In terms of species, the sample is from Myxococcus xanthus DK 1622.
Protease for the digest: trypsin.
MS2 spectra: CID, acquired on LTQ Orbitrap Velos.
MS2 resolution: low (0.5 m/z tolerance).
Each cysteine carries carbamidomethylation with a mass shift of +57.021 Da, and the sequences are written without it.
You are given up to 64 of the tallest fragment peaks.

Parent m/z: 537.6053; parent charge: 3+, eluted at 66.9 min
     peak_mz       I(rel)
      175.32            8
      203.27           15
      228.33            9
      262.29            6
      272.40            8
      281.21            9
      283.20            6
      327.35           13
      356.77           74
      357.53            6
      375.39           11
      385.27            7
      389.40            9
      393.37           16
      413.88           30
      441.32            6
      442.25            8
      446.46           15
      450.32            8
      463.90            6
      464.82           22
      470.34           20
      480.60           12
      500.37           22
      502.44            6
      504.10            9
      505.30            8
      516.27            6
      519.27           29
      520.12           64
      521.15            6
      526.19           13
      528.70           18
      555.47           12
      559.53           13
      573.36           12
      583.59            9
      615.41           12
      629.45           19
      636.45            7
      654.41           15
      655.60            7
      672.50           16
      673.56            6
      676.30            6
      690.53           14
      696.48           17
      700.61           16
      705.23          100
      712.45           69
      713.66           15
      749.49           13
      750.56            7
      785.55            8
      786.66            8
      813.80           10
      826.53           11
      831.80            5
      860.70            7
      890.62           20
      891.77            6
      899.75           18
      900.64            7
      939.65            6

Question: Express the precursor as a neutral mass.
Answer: Take the m/z, subtract 1.00728, multiply what remains by 3, and you get 1609.794 Da.

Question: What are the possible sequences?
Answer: {"TTPDGTVLNPDDLPR": 0.99}

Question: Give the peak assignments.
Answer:
ion	m/z
y2	272.40
y4	500.37
y5	615.41
y6	712.45
y6(2+)	356.77
y7	826.53
y7(2+)	413.88
y8	939.65
y8(2+)	470.34
y9(2+)	520.12
y13(2+)	705.23
b2	203.27
b6	573.36
b7	672.50
b8	785.55
b8(2+)	393.37
b9(2+)	450.32
b6-H2O	555.47
b7-H2O	654.41
b9-H2O(2+)	441.32
b7-H2O 13C	655.60
b7 13C	673.56